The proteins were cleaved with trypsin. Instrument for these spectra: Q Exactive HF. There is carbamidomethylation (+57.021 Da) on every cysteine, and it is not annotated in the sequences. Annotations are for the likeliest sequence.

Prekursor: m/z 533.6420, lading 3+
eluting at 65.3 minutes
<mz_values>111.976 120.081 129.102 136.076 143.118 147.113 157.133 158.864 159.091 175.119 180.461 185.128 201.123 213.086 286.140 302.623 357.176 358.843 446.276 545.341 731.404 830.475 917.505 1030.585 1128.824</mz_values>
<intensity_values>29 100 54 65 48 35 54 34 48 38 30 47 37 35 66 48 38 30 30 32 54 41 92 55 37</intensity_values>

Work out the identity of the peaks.
m/z 147.113: y(1)
m/z 545.341: y(4)
m/z 731.404: y(6)
m/z 830.475: y(7)
m/z 917.505: y(8)
m/z 1030.585: y(9)
m/z 185.128: b(2)
m/z 129.102: y(1)-H2O
m/z 157.133: a(2)
m/z 286.140: internal AVD
m/z 357.176: internal AVDA

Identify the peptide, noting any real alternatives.
IAVDAVLSVADLERK
Confidence: 99%
Next best: none found

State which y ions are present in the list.
y1, y4, y6, y7, y8 and y9.

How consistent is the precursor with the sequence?
The mass error is +0.2 ppm, as the calculated m/z is 533.6419.